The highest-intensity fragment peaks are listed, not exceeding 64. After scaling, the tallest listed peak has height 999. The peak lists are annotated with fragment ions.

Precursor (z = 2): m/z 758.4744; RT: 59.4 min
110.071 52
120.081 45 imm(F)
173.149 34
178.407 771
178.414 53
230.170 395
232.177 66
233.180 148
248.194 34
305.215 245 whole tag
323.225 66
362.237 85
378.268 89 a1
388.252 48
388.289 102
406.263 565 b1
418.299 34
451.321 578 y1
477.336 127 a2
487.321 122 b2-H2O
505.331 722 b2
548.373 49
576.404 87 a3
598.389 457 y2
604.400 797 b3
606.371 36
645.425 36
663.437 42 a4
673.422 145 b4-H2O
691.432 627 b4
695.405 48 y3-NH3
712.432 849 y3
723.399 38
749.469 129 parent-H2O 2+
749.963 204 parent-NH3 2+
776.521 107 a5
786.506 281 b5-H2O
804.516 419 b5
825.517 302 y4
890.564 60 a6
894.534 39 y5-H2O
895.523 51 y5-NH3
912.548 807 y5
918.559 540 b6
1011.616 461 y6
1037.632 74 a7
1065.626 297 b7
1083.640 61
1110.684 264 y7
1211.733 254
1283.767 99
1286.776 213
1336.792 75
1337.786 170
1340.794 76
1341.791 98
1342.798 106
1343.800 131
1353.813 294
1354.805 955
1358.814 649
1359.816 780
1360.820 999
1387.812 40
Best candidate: [TMTpro]-TVVSINFK[TMTpro] (confidence 99%)
Modifications: a TMTpro tag on the N-terminus and a TMTpro tag on K8
Calculated mass: 1514.9318 Da
Cleavages seen: 7 of 7
Taxon: Homo sapiens
Measured neutral mass: 1514.934 Da

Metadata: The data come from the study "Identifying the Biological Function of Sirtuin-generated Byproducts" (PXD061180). Species sampled: Homo sapiens. The sample: strain: HCT116; material: cell lysate; extract: soluble fraction after 48-58 °C heat gradient; multiplexed treatments: water control, O-acetyl-ADP-ribose, ADP-ribose, nicotinamide, NAD, AMP (1 mM each). The protease used was trypsin. Instrument: Orbitrap Fusion Lumos; fragmentation: HCD.